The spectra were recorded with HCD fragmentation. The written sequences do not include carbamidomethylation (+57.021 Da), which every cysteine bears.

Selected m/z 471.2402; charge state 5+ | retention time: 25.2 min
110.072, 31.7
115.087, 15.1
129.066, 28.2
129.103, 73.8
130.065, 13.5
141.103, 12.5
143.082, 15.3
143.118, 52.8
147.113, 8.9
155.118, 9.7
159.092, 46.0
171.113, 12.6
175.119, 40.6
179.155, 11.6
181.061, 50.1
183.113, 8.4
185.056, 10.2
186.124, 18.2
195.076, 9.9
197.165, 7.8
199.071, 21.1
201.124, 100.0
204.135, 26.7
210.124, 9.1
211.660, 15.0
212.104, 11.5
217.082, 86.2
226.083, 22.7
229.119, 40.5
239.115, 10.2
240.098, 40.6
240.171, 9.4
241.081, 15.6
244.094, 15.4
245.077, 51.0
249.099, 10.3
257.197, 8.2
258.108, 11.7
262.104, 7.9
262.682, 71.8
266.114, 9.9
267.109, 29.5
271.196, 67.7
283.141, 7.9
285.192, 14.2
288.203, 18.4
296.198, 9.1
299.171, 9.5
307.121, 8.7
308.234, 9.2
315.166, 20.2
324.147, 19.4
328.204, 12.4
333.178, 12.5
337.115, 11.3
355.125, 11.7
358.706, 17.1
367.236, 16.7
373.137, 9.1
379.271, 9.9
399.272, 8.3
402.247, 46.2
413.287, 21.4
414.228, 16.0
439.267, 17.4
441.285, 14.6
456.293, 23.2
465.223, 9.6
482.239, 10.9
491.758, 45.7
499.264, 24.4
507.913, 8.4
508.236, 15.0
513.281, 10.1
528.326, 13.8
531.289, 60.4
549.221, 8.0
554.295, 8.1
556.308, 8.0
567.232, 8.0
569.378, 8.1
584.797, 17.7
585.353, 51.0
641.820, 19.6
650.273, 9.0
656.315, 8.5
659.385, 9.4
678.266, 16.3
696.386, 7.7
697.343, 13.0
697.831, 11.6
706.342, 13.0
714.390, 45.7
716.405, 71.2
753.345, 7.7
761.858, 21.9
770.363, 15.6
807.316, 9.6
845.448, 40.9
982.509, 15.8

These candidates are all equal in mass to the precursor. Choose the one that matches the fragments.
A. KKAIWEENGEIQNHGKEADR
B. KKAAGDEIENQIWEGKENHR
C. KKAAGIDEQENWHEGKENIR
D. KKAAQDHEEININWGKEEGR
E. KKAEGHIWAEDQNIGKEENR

Pick C, KKAAGIDEQENWHEGKENIR.

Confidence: 0.99
Annotated peaks: H immonium = 110.072, b2²⁺ = 129.103, W immonium = 159.092, y1 = 175.119, b2-NH3 = 240.171, b2 = 257.197, b6²⁺ = 285.192, y2 = 288.203, internal-EGK = 315.166, internal-DEQ-H2O = 355.125, y6²⁺ = 358.706, internal-DEQ = 373.137, b4 = 399.272, y3 = 402.247, b5-NH3 = 439.267, b5 = 456.293, y8²⁺ = 491.758, y4-H2O = 513.281, y4 = 531.289, internal-ENWH = 567.232, b6 = 569.378, y9²⁺ = 584.797, y10²⁺ = 641.820, y5 = 659.385, y11-NH3²⁺ = 697.831, y11²⁺ = 706.342, y6 = 716.405, y12-NH3²⁺ = 761.858, y12²⁺ = 770.363, y7 = 845.448, y8 = 982.509